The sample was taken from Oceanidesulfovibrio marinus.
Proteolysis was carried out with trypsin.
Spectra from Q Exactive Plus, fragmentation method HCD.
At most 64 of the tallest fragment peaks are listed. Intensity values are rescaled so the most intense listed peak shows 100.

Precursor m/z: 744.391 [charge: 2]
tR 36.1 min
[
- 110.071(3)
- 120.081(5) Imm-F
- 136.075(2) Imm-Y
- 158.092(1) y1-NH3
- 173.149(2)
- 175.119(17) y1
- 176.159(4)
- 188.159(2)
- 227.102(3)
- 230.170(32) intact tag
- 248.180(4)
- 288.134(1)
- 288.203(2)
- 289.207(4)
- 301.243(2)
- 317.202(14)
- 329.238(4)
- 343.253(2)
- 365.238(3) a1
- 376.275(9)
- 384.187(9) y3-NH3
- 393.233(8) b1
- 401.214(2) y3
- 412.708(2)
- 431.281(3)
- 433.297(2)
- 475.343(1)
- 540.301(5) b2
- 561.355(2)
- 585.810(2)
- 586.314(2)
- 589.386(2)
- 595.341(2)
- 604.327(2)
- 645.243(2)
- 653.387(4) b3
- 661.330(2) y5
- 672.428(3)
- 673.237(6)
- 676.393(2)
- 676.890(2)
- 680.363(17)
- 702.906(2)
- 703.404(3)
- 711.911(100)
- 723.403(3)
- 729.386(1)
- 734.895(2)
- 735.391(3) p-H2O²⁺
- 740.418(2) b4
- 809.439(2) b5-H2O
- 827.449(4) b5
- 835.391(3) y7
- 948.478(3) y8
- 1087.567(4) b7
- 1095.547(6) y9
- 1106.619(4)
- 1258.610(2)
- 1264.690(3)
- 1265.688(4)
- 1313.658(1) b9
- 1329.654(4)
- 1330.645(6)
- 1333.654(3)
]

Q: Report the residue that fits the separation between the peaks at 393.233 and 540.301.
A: For a gap of 147.068, the match is phenylalanine (F), with residue mass 147.068.

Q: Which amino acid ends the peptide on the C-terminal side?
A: Arginine, i.e. R.

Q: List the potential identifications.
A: [TMT6plex]-YFISSPYPER
P(correct): 99%
Runners-up: none in contention